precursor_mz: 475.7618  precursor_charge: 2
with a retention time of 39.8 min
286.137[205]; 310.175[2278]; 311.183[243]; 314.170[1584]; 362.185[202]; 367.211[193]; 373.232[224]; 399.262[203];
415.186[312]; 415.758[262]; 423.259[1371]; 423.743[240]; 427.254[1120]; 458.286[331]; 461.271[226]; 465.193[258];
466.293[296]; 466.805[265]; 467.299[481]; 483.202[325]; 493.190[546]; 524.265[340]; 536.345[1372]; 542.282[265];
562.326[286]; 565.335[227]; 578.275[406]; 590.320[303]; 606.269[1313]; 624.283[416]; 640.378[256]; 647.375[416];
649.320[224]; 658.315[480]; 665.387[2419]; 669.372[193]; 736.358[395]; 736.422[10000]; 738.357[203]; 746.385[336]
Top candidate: DVAEILYK
ID confidence: 99%
Modifications: none | Theoretical neutral mass: 949.5120 Da | Mass error: -3.2 ppm | Explained intensity: 68% | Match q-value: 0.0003 | Residues the ladder does not order: D1-V2, Y7-K8
Fragment matches:
286.137 b3
310.175 y2
314.170 int. AEI
415.186 b4
423.259 y3
427.254 int. AEIL
536.345 y4
647.375 y5-H2O
665.387 y5
736.422 y6

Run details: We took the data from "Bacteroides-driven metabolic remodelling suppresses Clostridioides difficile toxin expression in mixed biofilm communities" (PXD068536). Source organism: Phocaeicola dorei CL02T00C15. Conditions of this sample: strain: CL02T00C15; medium: SAB+ broth. The digesting enzyme was trypsin. Analysis was carried out on timsTOF Pro.